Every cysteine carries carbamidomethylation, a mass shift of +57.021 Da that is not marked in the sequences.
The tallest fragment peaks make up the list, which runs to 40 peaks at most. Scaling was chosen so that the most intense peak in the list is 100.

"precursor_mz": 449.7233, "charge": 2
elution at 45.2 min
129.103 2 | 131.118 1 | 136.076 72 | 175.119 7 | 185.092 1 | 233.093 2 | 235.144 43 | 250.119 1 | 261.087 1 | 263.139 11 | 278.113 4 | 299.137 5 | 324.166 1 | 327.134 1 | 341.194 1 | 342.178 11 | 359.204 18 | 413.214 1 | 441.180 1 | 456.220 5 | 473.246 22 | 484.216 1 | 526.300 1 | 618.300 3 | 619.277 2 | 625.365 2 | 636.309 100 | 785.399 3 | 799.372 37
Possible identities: {"VYYNPSR": "99%"}
Mods: none
Elemental formula: C41H59N11O12
Mass error: -2.7 ppm
Bonds covered: 5 of 6
Protein: Uncharacterized mitochondrial membrane protein FMP10 (FMP10, P40098)
Taxon: Saccharomyces cerevisiae
Observed mass: 897.432 Da
Residues the ladder does not order: P5-S6
Fragment ions: 136.076: Y immonium, 175.119: y1, 185.092: int PS, 235.144: a2, 250.119: int YN-CO, 263.139: b2, 278.113: int YN, 299.137: int NPS, 327.134: int YY, 341.194: y3-H2O, 342.178: y3-NH3, 359.204: y3, 441.180: int YYN, 456.220: y4-NH3, 473.246: y4, 618.300: y5-H2O, 636.309: y5, 799.372: y6

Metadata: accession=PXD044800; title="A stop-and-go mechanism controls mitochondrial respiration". The sample originates from Saccharomyces cerevisiae. Experimental condition: material: mitochondria. The digesting enzyme was trypsin. Source instrument: Orbitrap Exploris 480.